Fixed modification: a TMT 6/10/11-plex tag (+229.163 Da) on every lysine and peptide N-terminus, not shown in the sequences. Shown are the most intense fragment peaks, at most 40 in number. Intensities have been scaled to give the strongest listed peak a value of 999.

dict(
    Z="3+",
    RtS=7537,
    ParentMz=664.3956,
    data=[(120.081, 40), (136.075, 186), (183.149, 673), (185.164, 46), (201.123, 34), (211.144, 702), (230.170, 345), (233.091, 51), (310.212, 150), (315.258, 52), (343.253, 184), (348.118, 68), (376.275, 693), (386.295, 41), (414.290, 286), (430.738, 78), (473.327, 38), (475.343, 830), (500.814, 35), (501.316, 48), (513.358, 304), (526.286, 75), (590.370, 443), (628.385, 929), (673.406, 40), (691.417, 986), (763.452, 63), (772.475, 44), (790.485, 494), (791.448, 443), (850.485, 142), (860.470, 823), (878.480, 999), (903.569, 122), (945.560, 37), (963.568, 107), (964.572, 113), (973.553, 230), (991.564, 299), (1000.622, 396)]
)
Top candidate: LAVDYSIPLVTDVK, 0.99
Mods: only the fixed ones | Theoretical neutral mass: 1990.1756 Da | Matched intensity: 97% | Cleavages seen: 13 of 13 | Order not shown by the fragments: none
Explained peaks:
878.480,b6
691.417,y4
628.385,b4
475.343,y2
860.470,b6-H2O
211.144,int(IP)
376.275,y1
183.149,int(IP-CO)
790.485,y5
791.448,b5
590.370,y3
1000.622,y7
230.170,intact tag
513.358,b3
991.564,b7
414.290,b2
973.553,b7-H2O
136.075,Y immonium
343.253,b1
310.212,int(PLV)
850.485,a6
903.569,y6
964.572,a7+i
963.568,a7
526.286,int(PLVTD)
763.452,a5
315.258,a1
772.475,y5-H2O
386.295,a2
673.406,y4-H2O
500.814,y7(2+)
201.123,int(SI)

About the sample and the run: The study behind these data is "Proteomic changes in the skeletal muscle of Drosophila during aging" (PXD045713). The sample originates from Drosophila melanogaster. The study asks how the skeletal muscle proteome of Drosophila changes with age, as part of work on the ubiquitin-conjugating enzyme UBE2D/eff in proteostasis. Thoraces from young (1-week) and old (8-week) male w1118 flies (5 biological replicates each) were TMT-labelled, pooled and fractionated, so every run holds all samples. Sample conditions: run type: fraction series; strain: w1118; material: thorax (skeletal muscle), male; mixed conditions: age 1 week and 8 weeks; fraction: 1. The enzyme used for digestion was trypsin. Instrument and fragmentation method: Orbitrap Fusion, HCD.